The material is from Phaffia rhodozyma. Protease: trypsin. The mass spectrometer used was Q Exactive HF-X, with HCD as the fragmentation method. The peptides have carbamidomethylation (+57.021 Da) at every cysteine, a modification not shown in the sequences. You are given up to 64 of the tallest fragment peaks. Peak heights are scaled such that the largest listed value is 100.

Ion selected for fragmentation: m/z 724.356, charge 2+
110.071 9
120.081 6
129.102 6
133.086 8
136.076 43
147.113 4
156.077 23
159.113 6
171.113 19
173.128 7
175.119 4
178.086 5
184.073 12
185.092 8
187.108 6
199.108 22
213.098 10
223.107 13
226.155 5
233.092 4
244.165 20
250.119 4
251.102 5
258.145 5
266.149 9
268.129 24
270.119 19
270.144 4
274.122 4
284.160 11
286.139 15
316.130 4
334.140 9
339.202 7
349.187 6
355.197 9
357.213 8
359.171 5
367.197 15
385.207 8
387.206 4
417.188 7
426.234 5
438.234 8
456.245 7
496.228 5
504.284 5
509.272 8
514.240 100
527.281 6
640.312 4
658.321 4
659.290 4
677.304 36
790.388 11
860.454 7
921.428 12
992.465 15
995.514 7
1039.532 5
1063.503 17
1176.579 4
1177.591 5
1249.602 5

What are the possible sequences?
1. TPSVAAMIYPFGGH: 0.99

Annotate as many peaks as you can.
- y1, 156.077
- y2, 213.098
- y3, 270.119
- y4, 417.188
- y5, 514.240
- y6, 677.304
- y7, 790.388
- y8, 921.428
- y9, 992.465
- y10, 1063.503
- y12, 1249.602
- b2, 199.108
- b3, 286.139
- b4, 385.207
- b5, 456.245
- b6, 527.281
- b7, 658.321
- b3-H2O, 268.129
- b4-H2O, 367.197
- b5-H2O, 438.234
- b6-H2O, 509.272
- b7-H2O, 640.312
- a2, 171.113
- a3, 258.145
- a4, 357.213
- int. SV-CO, 159.113
- int. PS, 185.092
- int. SV, 187.108
- int. PSV-H2O, 266.149
- int. AAM, 274.122
- int. PSV, 284.160
- int. PSVA, 355.197
- int. PFGG, 359.171
- int. AAMI, 387.206
- int. PSVAA, 426.234
- immonium H, 110.071
- immonium F, 120.081
- immonium Y, 136.076

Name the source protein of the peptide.
ATP-citrate synthase (ACL1, A0A0K0NLA0), residues 566 to 579 (not unique: other genes encoding it, 1).

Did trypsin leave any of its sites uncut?
No missed cleavages.